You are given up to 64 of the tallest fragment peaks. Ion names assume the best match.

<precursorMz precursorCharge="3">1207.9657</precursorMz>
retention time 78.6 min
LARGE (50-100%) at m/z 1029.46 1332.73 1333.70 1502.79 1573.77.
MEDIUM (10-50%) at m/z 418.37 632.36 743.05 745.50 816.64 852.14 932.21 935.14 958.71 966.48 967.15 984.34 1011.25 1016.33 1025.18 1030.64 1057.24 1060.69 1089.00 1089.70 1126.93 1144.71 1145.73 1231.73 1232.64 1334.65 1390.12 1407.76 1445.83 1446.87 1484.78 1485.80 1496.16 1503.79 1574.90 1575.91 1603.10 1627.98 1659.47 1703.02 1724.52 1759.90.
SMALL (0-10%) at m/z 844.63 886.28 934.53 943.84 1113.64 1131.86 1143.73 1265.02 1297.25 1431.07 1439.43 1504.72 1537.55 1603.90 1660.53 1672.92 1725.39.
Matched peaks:
418.37 → b1
632.36 → y5
743.05 → b7++ or y14-H2O++
745.50 → y6
816.64 → b8++
844.63 → y7
852.14 → b9++
932.21 → b10++
958.71 → y8
1025.18 → b12++
1029.46 → y9
1030.64 → y9 isotope
1060.69 → b13++
1089.00 → b14++
1126.93 → b4 or y21++
1144.71 → y10
1145.73 → b15++
1231.73 → y11
1232.64 → y11 isotope
1297.25 → b18++
1332.73 → y12
1333.70 → y12 isotope
1390.12 → b20++
1439.43 → b21++
1445.83 → y13
1446.87 → y13 isotope
1484.78 → b7 or y14-H2O
1496.16 → b22++
1502.79 → y14
1503.79 → y14 isotope
1537.55 → b23-H2O++
1573.77 → y15
1574.90 → y15 isotope
1603.10 → y26++
1672.92 → y16
1703.02 → b9
1724.52 → b26++
1759.90 → y17
Rank 1: (+304.21)-IYK(+304.21)LNEDM(+15.99)AC(+57.02)SVAGITSDANVLTNELR (0.99)
PTMs: an iTRAQ 8-plex tag on the N-terminus, an iTRAQ 8-plex tag on K3, oxidation on M8 and carbamidomethylation on C10
Chemical formula: C140[13C]14H257N41[15N]2O52S2
Precursor mass error: +3.1 ppm
Cleavages seen: 17 of 26
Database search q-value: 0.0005
Precursor neutral mass: 3620.875 Da

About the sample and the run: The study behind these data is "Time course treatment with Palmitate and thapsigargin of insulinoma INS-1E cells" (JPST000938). Sample species: Rattus rattus. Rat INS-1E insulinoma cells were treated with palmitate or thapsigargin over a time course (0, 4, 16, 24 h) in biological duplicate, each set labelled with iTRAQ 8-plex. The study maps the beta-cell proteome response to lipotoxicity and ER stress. The sample: material: INS-1E insulinoma cells; strain: INS-1E. Cleavage enzyme: trypsin. MS instrument: LTQ Orbitrap Velos | fragmentation: CID. Fragment tolerance: 0.5 m/z.